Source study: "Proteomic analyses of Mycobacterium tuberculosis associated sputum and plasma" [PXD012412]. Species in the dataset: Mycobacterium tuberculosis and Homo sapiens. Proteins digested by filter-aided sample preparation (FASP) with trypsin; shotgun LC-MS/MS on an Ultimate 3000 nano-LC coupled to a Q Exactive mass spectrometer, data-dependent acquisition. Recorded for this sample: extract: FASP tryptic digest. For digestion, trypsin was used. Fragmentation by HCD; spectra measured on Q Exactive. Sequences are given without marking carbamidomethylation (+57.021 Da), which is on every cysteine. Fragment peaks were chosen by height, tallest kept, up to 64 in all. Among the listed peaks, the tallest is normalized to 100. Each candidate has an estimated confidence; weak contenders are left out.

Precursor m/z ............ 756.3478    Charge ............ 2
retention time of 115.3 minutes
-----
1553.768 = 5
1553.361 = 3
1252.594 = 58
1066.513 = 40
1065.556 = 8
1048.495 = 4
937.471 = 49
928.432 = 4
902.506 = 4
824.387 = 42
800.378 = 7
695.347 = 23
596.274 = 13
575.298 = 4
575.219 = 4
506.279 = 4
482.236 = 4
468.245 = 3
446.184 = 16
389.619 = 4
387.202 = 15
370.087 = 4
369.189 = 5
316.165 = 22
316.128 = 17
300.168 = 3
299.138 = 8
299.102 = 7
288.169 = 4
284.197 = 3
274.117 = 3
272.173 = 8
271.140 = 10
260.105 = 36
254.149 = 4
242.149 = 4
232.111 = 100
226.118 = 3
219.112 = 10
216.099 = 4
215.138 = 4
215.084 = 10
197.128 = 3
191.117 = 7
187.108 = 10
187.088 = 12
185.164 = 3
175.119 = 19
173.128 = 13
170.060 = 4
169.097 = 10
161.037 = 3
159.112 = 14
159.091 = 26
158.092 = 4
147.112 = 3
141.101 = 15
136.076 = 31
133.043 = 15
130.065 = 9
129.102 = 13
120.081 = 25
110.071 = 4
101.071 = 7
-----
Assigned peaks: 133.043 -> a1; 136.076 -> Y immonium; 158.092 -> y1-NH3; 159.091 -> W immonium; 175.119 -> y1; 232.111 -> a2; 260.105 -> b2; 316.128 -> int(WE); 446.184 -> b3; 482.236 -> y4; 596.274 -> y5; 695.347 -> y6; 824.387 -> y7; 937.471 -> y8; 1048.495 -> y9-H2O; 1066.513 -> y9; 1252.594 -> y10
Match: CVWEIEVNSGYR (near certain)
Modified residues: only the fixed ones | Chemical formula: C66H98N18O21S | Calculated mass: 1510.6875 Da | Bonds covered: 8 of 11 | Species: Homo sapiens | Precursor neutral mass: 1510.681 Da | Order not shown by the fragments: C1-V2, S9-Y11